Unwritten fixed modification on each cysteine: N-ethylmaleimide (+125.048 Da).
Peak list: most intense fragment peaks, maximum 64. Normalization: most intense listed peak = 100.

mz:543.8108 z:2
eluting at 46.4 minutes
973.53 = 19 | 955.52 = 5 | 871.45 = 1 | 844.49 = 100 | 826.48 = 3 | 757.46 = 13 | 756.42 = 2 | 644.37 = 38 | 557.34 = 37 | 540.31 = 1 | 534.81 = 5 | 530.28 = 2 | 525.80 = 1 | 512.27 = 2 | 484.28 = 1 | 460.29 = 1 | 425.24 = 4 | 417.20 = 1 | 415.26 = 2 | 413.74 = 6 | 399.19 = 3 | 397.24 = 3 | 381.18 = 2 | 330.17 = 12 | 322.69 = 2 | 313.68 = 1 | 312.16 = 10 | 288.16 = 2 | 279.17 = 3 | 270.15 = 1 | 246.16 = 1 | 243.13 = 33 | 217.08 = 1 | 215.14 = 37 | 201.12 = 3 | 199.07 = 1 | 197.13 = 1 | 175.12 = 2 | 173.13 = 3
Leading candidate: IESLSPTLAR
Chance of being right: 0.99
Could also be: none
Monoisotopic mass: 1085.6081 Da | Precursor error: -0.9 ppm | Bonds covered: 8 of 9 | Residues whose order the peaks leave open: T7-L8
Annotation:
mz,ion
844.49,y8
644.37,y6
557.34,y5
215.14,a2
243.13,b2
973.53,y9
757.46,y7
330.17,b3
312.16,b3-H2O
413.74,y8-H2O^2+
534.81,precursor-H2O^2+
955.52,y9-H2O
425.24,b4-H2O
173.13,SL-CO internal
826.48,y8-H2O
279.17,y5^2+
201.12,SL internal
175.12,y1
322.69,y6^2+
512.27,b5-H2O
288.16,SLS internal
530.28,b5
246.16,y2
417.20,ESLS internal
313.68,y6-H2O^2+
460.29,y4
217.08,ES internal
270.15,SLS-H2O internal
540.31,y5-NH3
199.07,ES-H2O internal

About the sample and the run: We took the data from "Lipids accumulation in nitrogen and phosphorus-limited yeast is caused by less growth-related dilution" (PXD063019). The study's record names Yarrowia lipolytica and Rhodotorula toruloides. Recorded for this sample: strain: IFO0880; material: cells; method: label-free data-dependent acquisition, Orbitrap Fusion Lumos. Digestion of the proteins employed trypsin. Precursor fragmentation: HCD.